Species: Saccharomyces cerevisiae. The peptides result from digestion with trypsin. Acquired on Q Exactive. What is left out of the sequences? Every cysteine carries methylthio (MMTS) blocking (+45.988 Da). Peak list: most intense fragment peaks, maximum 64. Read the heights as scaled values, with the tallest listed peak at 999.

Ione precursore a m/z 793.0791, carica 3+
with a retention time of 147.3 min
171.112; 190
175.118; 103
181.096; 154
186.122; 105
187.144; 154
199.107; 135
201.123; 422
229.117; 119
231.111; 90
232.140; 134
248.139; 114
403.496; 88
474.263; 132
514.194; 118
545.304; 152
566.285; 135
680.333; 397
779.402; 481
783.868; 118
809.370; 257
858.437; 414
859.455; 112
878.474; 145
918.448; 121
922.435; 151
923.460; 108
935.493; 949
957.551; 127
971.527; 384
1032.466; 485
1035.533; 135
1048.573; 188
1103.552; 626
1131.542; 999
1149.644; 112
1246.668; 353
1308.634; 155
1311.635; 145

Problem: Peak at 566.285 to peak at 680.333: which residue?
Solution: The observed gap, 114.048, agrees with the residue mass of asparagine (N), 114.043.

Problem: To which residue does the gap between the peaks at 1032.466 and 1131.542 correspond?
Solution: Taking the difference yields 99.076, in agreement with valine (V), residue mass 99.068.

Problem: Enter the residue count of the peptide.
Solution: 22 residues in total.

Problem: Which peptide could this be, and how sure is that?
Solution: DLGDDRVFNVPTIGVVNSNFAK - near certain, 99%

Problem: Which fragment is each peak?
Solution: 171.112 (int. LG) | 181.096 (int. PT-H2O) | 199.107 (int. PT) | 201.123 (a2) | 229.117 (b2) | 566.285 (y5) | 680.333 (y6) | 779.402 (y7) | 878.474 (y8) | 918.448 (b8) | 935.493 (y9) | 1032.466 (b9) | 1048.573 (y10) | 1131.542 (b10) | 1149.644 (y11) | 1246.668 (y12) | 1311.635 (b12-H2O)

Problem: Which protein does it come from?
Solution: Nucleoporin NUP85 (NUP85, P46673), residues 117 to 138.

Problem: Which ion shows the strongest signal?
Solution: m/z 1131.542 is identified as b10, representing the first 10 residues (DLGDDRVFNV), charge 1+.